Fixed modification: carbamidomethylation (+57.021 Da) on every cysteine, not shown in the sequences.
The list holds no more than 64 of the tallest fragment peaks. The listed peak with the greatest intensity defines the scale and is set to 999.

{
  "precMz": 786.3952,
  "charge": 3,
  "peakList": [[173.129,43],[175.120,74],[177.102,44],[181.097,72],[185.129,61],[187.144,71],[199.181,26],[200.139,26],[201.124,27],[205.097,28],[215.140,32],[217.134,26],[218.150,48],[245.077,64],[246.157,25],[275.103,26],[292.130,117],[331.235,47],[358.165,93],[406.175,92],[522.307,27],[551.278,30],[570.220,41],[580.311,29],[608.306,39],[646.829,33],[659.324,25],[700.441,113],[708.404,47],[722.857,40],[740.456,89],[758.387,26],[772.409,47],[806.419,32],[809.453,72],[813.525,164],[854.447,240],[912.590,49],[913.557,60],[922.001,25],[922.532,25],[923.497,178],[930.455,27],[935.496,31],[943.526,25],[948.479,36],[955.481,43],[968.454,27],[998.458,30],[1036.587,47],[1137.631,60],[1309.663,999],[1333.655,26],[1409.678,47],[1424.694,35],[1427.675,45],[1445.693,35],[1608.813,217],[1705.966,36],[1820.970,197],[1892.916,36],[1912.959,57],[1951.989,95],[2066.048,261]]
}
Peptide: YQNMLVAIDPNQDDQPALRR
Match probability: 90%
Other contenders: none found
Modifications: none
Calculated mass: 2356.1594 Da
Cleavages seen: 9 of 19
What each peak is:
y11	1309.663
y18	2066.048
y15(2+)	854.447
y14	1608.813
y16	1820.970
b2	292.130
y17	1951.989
b3	406.175
y6	740.456
y1	175.120
AI internal	185.129
PNQDD internal	570.220
y12	1424.694
y11-NH3(2+)	646.829
b2-NH3	275.103

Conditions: Sample species: Enterobacter cloacae. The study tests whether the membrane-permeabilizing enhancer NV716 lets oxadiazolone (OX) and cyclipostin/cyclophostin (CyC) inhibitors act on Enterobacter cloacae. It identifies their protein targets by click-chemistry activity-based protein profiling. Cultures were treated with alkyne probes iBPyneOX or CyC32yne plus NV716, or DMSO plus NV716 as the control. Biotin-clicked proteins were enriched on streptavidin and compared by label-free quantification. Sample details: strain: ATCC 23355; material: cell lysate; extract: streptavidin enrichment of click-labelled proteins. The digest was prepared with trypsin. The mass spectrometer used for acquisition was Q Exactive Plus. Processing: isotope clusters collapsed and converted to charge 1; other peaks left as measured.